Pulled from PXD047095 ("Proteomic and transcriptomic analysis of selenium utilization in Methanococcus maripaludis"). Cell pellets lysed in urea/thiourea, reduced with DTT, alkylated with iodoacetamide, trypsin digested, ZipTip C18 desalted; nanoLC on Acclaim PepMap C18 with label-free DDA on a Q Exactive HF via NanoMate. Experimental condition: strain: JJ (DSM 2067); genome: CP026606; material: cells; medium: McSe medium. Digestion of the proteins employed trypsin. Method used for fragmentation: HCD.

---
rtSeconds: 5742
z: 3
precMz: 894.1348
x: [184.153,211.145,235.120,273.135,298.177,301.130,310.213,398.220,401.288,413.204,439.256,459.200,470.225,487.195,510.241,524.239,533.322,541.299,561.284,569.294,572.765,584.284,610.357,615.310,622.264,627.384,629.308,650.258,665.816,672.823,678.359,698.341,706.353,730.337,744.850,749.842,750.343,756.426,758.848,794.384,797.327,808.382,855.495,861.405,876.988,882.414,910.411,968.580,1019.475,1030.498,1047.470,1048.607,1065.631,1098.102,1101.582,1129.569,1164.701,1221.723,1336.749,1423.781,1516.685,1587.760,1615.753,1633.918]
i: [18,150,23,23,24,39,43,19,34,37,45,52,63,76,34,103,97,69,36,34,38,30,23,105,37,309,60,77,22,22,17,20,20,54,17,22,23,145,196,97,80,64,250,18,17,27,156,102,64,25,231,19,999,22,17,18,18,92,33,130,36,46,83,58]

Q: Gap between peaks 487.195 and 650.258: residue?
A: The gap comes to 163.063. The residue that fits is tyrosine (Y), residue mass 163.063.

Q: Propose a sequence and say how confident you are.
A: GEYHYFIHPISDGVPLVEPELLR
Certainty: 0.99

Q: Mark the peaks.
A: y9 = 1065.631, y5 = 627.384, y7 = 855.495, b8 = 1047.470, b13^2+ = 758.848, b7 = 910.411, int PI = 211.145, y6 = 756.426, y13 = 1423.781, b8^2+ = 524.239, y8 = 968.580, y9^2+ = 533.322, y11 = 1221.723, b14 = 1615.753, b6 = 797.327, b5 = 650.258, b4 = 487.195, a8 = 1019.475, b14^2+ = 808.382, int PISDG = 470.225, b10^2+ = 629.308, y15 = 1633.918, b12^2+ = 730.337, a4 = 459.200, a14 = 1587.760, int PLVE = 439.256, int VPL = 310.213, int YH = 301.130, b9^2+ = 572.765, a5 = 622.264, int PISD = 413.204, b13 = 1516.685, int HYFI = 561.284, y3 = 401.288, int PISDGV = 569.294, y12 = 1336.749, a7 = 882.414, int PIS = 298.177, b13-H2O^2+ iso1 = 750.343, int HP = 235.120, y5-NH3 = 610.357, int YH-CO = 273.135, b11^2+ = 672.823, b13-H2O^2+ = 749.842, y9-NH3 = 1048.607, int FIH = 398.220, y10 = 1164.701, y16-H2O^2+ = 876.988

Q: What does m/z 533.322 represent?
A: The peak at m/z 533.322 is assigned to y9^2+, which represents the last 9 residues (PLVEPELLR), charge 2+.

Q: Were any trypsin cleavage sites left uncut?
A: It has none.

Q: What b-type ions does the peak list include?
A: b4, b5, b6, b7, b8, b9, b10, b11, b12, b13 and b14.